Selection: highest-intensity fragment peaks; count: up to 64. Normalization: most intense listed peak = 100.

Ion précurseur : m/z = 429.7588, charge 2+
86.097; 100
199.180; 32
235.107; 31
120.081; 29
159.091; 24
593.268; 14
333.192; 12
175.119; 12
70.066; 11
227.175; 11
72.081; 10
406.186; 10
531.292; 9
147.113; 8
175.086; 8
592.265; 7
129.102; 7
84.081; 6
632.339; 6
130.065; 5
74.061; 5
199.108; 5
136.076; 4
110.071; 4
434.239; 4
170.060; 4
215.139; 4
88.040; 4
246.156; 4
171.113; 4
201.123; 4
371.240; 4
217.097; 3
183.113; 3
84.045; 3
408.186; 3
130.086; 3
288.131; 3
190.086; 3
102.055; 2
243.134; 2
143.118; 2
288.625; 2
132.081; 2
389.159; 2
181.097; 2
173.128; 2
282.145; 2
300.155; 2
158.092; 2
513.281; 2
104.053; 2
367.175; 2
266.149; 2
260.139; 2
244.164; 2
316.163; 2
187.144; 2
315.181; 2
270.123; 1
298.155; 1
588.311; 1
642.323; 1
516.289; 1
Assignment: LLTPTWK (almost certain)
Chemical formula: C42H67N9O10
Theoretical neutral mass: 857.5011 Da
Share of listed intensity explained: 57%
Bonds covered: 5 of 6
Peptide ends: one end was not made by the enzyme
Residues whose order the peaks leave open: none
Labelled peaks: 70.066 imm. P | 74.061 imm. T | 84.081 imm. K-NH3 | 86.097 imm. L/I | 129.102 y1-H2O+ | 130.086 y1-NH3+ | 147.113 y1+ | 159.091 imm. W | 171.113 internal TP-CO | 181.097 internal TP-H2O | 187.144 internal LT-CO | 199.108 internal TP | 199.180 a2+ | 215.139 internal LT | 227.175 b2+ | 266.149 y4++ | 282.145 internal TPT-H2O | 300.155 internal TPT | 315.181 y2-H2O+ | 316.163 y2-NH3+ | 333.192 y2+ | 434.239 y3+ | 513.281 y4-H2O+ | 531.292 y4+ | 632.339 y5+

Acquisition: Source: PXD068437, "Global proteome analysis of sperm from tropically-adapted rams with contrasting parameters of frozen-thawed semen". Origin (species): Ovis aries. Proteolysis: trypsin. Data were collected on Q Exactive Plus.